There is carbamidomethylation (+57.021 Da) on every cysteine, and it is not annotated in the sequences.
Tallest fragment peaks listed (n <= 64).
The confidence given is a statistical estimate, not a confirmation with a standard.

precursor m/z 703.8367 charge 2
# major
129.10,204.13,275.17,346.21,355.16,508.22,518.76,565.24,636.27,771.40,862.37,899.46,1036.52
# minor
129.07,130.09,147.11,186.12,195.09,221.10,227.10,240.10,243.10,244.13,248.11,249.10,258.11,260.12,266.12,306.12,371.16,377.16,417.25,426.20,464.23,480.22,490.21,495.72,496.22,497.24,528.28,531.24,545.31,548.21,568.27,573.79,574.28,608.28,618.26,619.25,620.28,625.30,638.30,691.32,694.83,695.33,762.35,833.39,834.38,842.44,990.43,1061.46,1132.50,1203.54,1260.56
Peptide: (ac)-AEQHGAPEQAAAGK
Confidence in the match: 99%
Modifications: acetylation on the N-terminus | Elemental formula: C58H91N19O22 | Theoretical neutral mass: 1405.6586 Da | Matched intensity: 93% | Cleavages seen: 11 of 13 | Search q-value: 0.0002 | Taxon: Homo sapiens
Annotated peaks:
y1: 147.11
y2: 204.13
y3: 275.17
y4: 346.21
y5: 417.25
y6: 545.31
y8: 771.40
y9: 842.44
y10: 899.46
y11: 1036.52
y11(2+): 518.76
b2: 243.10
b3: 371.16
b4: 508.22
b5: 565.24
b6: 636.27
b8: 862.37
b9: 990.43
b9(2+): 495.72
b10: 1061.46
b10(2+): 531.24
b11: 1132.50
b12: 1203.54
b13: 1260.56
y1-18: 129.10
y1-17: 130.09
y2-18: 186.12
y6-17: 528.28
y12-18(2+): 573.79
y12-17(2+): 574.28
y13-18(2+): 638.30
b4-18: 490.21
b5-17: 548.21
b6-18: 618.26
b6-17: 619.25
a4: 480.22
a6: 608.28
a8: 834.38
precursor-18(2+): 694.83
precursor-17(2+): 695.33
int(GA): 129.07
int(HG): 195.09
int(PE): 227.10
int(EQ-18): 240.10
int(EQ): 258.11
int(QH): 266.12
int(PEQ): 355.16
int(APEQ): 426.20
int(PEQAA): 497.24
int(PEQAAA): 568.27
b9(2+) M+1: 496.22

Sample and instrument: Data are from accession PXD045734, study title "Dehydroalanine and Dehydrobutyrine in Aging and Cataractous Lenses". Sample: Homo sapiens. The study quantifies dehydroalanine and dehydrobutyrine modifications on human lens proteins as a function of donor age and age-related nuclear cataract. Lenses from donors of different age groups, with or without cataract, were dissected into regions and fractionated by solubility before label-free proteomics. Sample details: material: lens fiber cells; extract: urea-insoluble fraction. Proteolysis: trypsin. Instrument used: Q Exactive. Fragmentation used: HCD.